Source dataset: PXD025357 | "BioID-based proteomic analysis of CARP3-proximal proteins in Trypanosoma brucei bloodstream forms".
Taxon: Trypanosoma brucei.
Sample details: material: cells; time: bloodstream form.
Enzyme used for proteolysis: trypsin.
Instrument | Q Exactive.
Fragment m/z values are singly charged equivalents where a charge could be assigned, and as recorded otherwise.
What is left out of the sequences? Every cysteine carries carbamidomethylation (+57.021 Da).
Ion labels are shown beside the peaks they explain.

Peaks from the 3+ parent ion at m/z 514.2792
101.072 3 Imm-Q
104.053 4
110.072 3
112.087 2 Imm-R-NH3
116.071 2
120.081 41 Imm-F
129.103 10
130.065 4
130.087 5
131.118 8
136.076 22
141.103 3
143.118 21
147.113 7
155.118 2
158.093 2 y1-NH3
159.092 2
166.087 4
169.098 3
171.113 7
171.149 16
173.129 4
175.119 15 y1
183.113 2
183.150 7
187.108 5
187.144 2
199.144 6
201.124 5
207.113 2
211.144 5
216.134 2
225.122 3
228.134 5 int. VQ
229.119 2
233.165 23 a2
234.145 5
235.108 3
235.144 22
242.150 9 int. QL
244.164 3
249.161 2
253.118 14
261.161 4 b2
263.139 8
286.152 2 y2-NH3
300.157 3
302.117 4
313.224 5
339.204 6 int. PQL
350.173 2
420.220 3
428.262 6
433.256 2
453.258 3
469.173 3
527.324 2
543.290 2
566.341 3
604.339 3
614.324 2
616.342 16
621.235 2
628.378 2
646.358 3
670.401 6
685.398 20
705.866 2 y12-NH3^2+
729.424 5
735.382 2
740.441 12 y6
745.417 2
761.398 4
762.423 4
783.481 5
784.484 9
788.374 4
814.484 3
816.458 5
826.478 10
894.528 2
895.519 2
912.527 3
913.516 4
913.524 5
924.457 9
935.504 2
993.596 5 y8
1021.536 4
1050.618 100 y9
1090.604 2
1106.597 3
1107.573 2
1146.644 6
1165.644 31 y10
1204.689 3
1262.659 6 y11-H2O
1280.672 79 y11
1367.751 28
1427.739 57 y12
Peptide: LFDDGPRPQLVQR 99%
Modified residues: none | Elemental formula: C68H109N21O20 | Theoretical neutral mass: 1539.8158 Da | Precursor mass error: -0.0 ppm | Backbone bonds with an ion: 7 of 12 | Order taken from the database: P6-R7, P8-Q12